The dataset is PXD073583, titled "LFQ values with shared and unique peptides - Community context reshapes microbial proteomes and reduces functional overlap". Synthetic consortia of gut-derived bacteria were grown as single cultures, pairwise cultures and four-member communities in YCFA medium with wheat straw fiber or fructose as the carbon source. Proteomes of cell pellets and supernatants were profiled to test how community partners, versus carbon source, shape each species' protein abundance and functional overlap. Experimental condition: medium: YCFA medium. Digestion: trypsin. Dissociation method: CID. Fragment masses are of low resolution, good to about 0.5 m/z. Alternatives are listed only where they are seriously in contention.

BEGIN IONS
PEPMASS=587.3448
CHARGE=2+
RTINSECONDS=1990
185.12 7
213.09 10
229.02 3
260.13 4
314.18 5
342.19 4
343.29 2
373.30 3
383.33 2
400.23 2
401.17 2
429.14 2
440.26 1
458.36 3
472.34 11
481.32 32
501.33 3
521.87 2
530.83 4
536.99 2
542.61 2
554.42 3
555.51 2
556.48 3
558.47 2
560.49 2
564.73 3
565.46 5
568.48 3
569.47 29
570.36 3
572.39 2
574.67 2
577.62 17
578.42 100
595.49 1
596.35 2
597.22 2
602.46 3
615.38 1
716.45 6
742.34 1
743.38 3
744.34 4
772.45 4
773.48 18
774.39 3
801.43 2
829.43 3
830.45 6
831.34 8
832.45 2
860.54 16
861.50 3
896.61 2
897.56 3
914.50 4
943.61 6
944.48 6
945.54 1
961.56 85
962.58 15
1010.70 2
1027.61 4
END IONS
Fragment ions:
- 260.13: y2
- 501.33: y5
- 602.46: y6
- 716.45: y7
- 773.48: y8
- 860.54: y9
- 961.56: y10
- 481.32: y10++
- 530.83: y11++
- 213.09: b2
- 314.18: b3
- 401.17: b4
- 458.36: b5
- 572.39: b6
- 801.43: b9
- 914.50: b10
- 1027.61: b11
- 943.61: y10-H2O
- 944.48: y10-NH3
- 472.34: y10-H2O++
- 383.33: b4-H2O
- 440.26: b5-H2O
- 554.42: b6-H2O
- 897.56: b10-NH3
- 185.12: a2
- 578.42: p-H2O++
- 774.39: y8 iso1
- 861.50: y9 iso1
- 945.54: y10-NH3 iso1
- 962.58: y10 iso1
Sequences that fit:
  LVTSGNTGAILK (almost certain)
Modifications: none; Monoisotopic mass: 1172.6765 Da; Bonds covered: 10 of 11; Precursor neutral mass: 1172.675 Da